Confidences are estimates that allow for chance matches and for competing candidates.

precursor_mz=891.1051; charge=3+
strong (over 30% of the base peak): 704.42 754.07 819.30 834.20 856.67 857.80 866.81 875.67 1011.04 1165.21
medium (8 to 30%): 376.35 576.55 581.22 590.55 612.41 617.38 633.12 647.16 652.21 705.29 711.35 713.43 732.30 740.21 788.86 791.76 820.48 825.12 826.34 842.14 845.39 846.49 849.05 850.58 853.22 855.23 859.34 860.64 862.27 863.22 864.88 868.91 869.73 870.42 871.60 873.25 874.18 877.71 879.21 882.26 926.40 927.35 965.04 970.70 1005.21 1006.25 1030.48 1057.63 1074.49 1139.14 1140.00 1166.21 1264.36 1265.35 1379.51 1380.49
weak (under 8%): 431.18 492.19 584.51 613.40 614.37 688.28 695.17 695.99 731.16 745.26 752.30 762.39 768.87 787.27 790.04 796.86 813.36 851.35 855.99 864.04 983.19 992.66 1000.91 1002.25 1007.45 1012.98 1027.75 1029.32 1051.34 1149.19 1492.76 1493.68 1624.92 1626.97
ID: (tmt)-AQQMHTGPVLDVC(cam)WSDD(-h2o)GSK(tmt) [0.65]; (tmt)-AQQMHTGPVLDVC(cam)WSD(-h2o)DGSK(tmt) [0.10]; (tmt)-AQQMHTGPVLDVC(cam)WSDDGS(-h2o)K(tmt) [0.10]
The site of the modification is ambiguous.
Protein: mRNA export factor RAE1 (RAE1, P78406) | Taxon: Homo sapiens | Neutral mass: 2670.293 Da
Identified fragments for the leading candidate: 754.07 [b12++], 704.42 [b11++], 834.20 [b13++], 819.30 [y6], 1165.21 [y8], 825.12 [b5], 873.25 [y14++], 1005.21 [y7], 732.30 [y5], 647.16 [b10++], 1166.21 [y8 isotope], 970.70 [b15++], 1264.36 [y9], 1006.25 [y7 isotope], 1057.63 [y17++], 1379.51 [y10], 1265.35 [y9 isotope], 1380.49 [y10 isotope], 983.19 [b7], 688.28 [b4], 695.17 [b11-H2O++], 492.19 [b7++], 1027.75 [b16++], 787.27 [y12-H2O++]

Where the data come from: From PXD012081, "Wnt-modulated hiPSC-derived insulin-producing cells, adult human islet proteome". Organism(s): Homo sapiens. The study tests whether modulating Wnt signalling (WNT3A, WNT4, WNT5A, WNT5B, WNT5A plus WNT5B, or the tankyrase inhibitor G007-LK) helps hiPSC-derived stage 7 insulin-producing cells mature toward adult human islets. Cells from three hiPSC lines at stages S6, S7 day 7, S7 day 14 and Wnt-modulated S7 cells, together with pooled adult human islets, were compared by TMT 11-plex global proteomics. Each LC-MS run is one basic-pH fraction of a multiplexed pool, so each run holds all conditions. Sample details: run type: fraction series; material: hiPSC-derived pancreatic endocrine cells and adult pancreatic islets (mixed in TMT pool); extract: basic pH reversed-phase peptide fraction. Enzymatic digestion was performed using trypsin. How were the spectra acquired? On Orbitrap Fusion, using CID. Fragment masses are of low resolution, good to about 0.5 m/z.